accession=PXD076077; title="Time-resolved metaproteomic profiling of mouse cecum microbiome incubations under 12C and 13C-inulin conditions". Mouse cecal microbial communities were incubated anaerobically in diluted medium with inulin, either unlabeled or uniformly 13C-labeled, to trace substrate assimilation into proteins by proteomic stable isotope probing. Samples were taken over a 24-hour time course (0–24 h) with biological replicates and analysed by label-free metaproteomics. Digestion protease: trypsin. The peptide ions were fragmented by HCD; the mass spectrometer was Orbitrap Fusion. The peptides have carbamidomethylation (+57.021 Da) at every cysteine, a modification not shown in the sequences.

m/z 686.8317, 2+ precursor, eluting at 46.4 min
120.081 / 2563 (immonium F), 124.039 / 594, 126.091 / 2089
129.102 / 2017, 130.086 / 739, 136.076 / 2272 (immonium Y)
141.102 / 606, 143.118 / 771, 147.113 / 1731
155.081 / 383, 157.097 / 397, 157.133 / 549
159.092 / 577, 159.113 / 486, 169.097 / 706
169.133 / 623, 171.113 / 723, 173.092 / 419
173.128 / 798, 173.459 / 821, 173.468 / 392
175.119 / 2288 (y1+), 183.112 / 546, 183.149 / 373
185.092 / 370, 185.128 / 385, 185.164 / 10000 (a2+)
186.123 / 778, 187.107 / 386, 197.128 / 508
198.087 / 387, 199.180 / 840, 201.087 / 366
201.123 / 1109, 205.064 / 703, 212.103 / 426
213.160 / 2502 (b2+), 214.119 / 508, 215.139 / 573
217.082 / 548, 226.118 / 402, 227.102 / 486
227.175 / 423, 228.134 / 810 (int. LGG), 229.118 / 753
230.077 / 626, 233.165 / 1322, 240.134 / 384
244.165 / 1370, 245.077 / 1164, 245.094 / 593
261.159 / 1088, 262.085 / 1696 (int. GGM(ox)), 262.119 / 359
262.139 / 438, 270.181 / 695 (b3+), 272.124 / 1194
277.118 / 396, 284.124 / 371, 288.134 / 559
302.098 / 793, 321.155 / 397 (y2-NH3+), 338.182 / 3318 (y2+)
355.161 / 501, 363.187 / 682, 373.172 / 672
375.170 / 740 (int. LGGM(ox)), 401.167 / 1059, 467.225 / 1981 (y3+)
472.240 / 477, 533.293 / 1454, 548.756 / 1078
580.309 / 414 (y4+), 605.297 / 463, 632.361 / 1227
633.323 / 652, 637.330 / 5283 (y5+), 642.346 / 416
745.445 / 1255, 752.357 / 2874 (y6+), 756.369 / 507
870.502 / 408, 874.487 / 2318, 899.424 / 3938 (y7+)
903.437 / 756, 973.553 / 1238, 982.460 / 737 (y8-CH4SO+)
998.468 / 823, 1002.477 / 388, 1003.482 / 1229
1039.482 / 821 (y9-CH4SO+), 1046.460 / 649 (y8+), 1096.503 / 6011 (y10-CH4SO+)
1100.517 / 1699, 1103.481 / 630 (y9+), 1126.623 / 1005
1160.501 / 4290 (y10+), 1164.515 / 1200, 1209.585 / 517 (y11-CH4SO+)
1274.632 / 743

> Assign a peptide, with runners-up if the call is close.
1. VLGGM(ox)FDGIEYR (prob. 0.99)

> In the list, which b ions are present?
b2 and b3.

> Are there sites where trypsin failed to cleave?
There are none.

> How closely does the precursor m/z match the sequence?
The computed m/z is 686.8319; the error is therefore -0.3 ppm.

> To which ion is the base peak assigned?
The identity of the m/z 185.164 peak is a2+: the first 2 residues (VL), charge 1+, minus CO.